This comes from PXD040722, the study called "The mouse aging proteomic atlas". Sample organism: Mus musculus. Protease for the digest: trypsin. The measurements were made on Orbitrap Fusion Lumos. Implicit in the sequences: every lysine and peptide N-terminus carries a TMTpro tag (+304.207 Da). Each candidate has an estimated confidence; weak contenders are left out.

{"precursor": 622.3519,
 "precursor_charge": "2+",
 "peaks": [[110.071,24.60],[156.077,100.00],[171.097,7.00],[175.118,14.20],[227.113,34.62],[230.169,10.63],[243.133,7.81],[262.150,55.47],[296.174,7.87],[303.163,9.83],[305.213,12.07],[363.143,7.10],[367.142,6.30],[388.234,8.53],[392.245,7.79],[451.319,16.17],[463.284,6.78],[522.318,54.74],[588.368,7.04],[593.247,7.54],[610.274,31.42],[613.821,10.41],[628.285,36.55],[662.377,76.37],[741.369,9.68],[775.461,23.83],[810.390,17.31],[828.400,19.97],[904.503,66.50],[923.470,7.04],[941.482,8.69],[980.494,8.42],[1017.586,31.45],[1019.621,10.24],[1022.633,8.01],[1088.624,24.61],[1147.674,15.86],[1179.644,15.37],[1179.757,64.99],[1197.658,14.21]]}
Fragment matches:
| m/z | ion |
|---|---|
| 156.077 | y1 |
| 227.113 | y2 |
| 392.245 | b1 |
| 463.284 | b2 |
| 662.377 | b4 |
| 775.461 | b5 |
| 904.503 | b6 |
| 1017.586 | b7 |
| 1088.624 | b8 |
| 243.133 | internal LE |
| 110.071 | Imm-H |
| 305.213 | cleaved tag |
Sequence: SAQALELAH
Est. probability: 99%
Also possible: none
PTMs: only the fixed ones
Formula: C48[13C]7H91N13[15N]2O17
Theoretical neutral mass: 1242.6893 Da
Error: -0.0 ppm
Backbone bonds with an ion: 7 of 8
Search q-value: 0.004
Cleavage: one end was not made by the enzyme
Order taken from the database: Q3-A4